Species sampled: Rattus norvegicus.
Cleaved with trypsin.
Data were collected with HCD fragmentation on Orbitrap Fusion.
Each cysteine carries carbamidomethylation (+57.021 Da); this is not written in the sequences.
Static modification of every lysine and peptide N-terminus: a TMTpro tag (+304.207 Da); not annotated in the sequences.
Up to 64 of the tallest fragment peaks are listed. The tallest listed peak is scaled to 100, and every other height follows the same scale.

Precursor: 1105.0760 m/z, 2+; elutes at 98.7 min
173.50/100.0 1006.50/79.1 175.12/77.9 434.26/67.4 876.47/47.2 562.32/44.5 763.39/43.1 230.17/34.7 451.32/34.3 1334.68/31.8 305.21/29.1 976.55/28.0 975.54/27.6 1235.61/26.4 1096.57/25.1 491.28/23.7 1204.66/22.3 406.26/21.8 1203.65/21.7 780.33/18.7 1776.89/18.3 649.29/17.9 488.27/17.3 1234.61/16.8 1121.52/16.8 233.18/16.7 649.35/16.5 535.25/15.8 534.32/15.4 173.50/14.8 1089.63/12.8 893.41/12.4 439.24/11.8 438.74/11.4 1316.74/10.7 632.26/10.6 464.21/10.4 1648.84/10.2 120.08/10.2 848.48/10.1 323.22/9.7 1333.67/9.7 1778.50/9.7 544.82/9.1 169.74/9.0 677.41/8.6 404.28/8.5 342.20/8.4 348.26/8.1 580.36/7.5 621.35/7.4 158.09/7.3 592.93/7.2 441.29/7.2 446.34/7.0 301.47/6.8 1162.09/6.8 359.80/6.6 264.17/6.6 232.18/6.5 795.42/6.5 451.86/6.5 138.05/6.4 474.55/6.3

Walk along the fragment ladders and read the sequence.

The precursor m/z of 1105.0760 at charge 2+ translates to a neutral mass of 2208.137 Da.

y series, C-terminal end first, starting from the mass of water plus a proton (19.018):
y1 175.12: +156.10 = R
y(n) 464.21: +289.09 = possibly C(+57.02) + E (order not shown)
y(n) 535.25: +71.04 = A
y(n) 649.29: +114.04 = N
y(n) 780.33: +131.04 = M
y(n) 893.41: +113.08 = L/I
y(n) 1006.50: +113.09 = L/I
y(n) 1121.52: +115.02 = D
y(n) 1234.61: +113.09 = L/I
y(n) 1333.67: +99.06 = V
The whole peptide (MH+) lies 875.47 above the last y ion, matching a gap of unknown composition

b ladder from the N-terminus, baseline proton = 1.007:
b1 434.26: +433.25 = E with the terminal +304.21
b2 491.28: +57.02 = G
b3 562.32: +71.04 = A
b4 649.35: +87.03 = S
b5 763.39: +114.04 = N
b6 876.47: +113.08 = L/I
b7 975.54: +99.07 = V
b9 1203.65: +228.11 = possibly D + L/I, or E + V, or M + P (order not shown)
b10 1316.74: +113.09 = L/I

Putting the steps together: EGASNLVLDLLMNA[289.09]R. This is not a full sequence. I and L are not distinguished.

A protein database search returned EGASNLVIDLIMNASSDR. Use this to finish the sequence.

SSD accounts for the 289.09 gap (calc. 289.091).
Its calculated mass is 2208.138 Da, and the precursor gives 2208.137.

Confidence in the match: 0.99
Assigned peaks: 158.09: y1-NH3, 175.12: y1, 305.21: cleaved tag, 342.20: int IDL, 406.26: a1, 434.26: b1, 464.21: y4, 491.28: b2, 534.32: a3, 535.25: y5, 562.32: b3, 621.35: a4, 632.26: y6-NH3, 649.29: y6, 649.35: b4, 763.39: b5, 780.33: y7, 848.48: a6, 876.47: b6, 893.41: y8, 975.54: b7, 976.55: b7 M+1, 1006.50: y9, 1096.57: precursor-NH3²⁺, 1121.52: y10, 1203.65: b9, 1204.66: b9 M+1, 1234.61: y11, 1316.74: b10, 1333.67: y12